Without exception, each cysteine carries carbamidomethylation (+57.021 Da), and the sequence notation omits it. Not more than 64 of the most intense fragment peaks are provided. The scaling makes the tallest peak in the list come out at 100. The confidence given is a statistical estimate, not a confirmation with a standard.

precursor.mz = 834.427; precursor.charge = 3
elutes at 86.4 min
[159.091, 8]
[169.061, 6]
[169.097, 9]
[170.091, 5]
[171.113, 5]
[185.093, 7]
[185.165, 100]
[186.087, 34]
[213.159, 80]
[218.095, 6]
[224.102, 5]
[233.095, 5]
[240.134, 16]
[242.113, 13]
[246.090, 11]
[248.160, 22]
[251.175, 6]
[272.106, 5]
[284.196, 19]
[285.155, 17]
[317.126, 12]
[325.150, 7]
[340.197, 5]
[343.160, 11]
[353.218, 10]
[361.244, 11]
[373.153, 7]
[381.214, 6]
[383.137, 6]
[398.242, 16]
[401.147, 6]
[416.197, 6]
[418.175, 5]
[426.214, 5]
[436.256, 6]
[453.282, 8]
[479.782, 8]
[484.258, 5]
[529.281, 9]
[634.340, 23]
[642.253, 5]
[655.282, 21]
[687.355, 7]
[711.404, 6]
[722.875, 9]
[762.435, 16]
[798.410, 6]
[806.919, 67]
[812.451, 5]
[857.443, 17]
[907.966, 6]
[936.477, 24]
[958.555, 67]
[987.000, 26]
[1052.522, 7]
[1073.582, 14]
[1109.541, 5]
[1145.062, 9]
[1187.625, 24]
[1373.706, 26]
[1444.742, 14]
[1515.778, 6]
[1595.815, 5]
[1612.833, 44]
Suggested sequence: IVANMTGTTPAAWNDPVKGSELTK - confident
PTMs: none; Chemical formula: C109H177N29O36S; Share of listed intensity explained: 86%; Bond coverage: 18 of 23; Taxon: Ruegeria pomeroyi; Neutral mass: 2500.259 Da; Stretches of unproven order: I1-V2, P16-V17, G19-E21, T23-K24
Fragment annotation:
[159.091, 8] [immonium W]
[169.061, 6] [?]
[169.097, 9] [int(PA)]
[170.091, 5] [?]
[171.113, 5] [int(VA)]
[185.093, 7] [?]
[185.165, 100] [a2]
[186.087, 34] [int(AN)]
[213.159, 80] [b2]
[218.095, 6] [int(NM-CO)]
[224.102, 5] [?]
[233.095, 5] [int(MT)]
[240.134, 16] [int(PAA)]
[242.113, 13] [?]
[246.090, 11] [int(NM)]
[248.160, 22] [y2]
[251.175, 6] [?]
[272.106, 5] [?]
[284.196, 19] [b3]
[285.155, 17] [int(VAN)]
[317.126, 12] [int(ANM)]
[325.150, 7] [?]
[340.197, 5] [?]
[343.160, 11] [?]
[353.218, 10] [?]
[361.244, 11] [y3]
[373.153, 7] [?]
[381.214, 6] [b4-NH3]
[383.137, 6] [?]
[398.242, 16] [b4]
[401.147, 6] [?]
[416.197, 6] [int(VANM)]
[418.175, 5] [int(ANMT)]
[426.214, 5] [int(PAAW)]
[436.256, 6] [?]
[453.282, 8] [?]
[479.782, 8] [y9^2]
[484.258, 5] [?]
[529.281, 9] [b5]
[634.340, 23] [y6]
[642.253, 5] [?]
[655.282, 21] [int(PAAWND)]
[687.355, 7] [b7]
[711.404, 6] [?]
[722.875, 9] [y13^2]
[762.435, 16] [y7]
[798.410, 6] [y15-NH3^2]
[806.919, 67] [y15^2]
[812.451, 5] [?]
[857.443, 17] [y16^2]
[907.966, 6] [y17^2]
[936.477, 24] [y18^2]
[958.555, 67] [y9]
[987.000, 26] [y19^2]
[1052.522, 7] [y20^2]
[1073.582, 14] [y10]
[1109.541, 5] [y21^2]
[1145.062, 9] [y22^2]
[1187.625, 24] [y11]
[1373.706, 26] [y12]
[1444.742, 14] [y13]
[1515.778, 6] [y14]
[1595.815, 5] [y15-NH3]
[1612.833, 44] [y15]

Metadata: Species in the dataset: Alteromonas macleodii and Ruegeria pomeroyi DSS-3. Sample details: strain: DSS-3; material: cells; medium: glucose + acetate. The protease used was trypsin. Run on Orbitrap Fusion.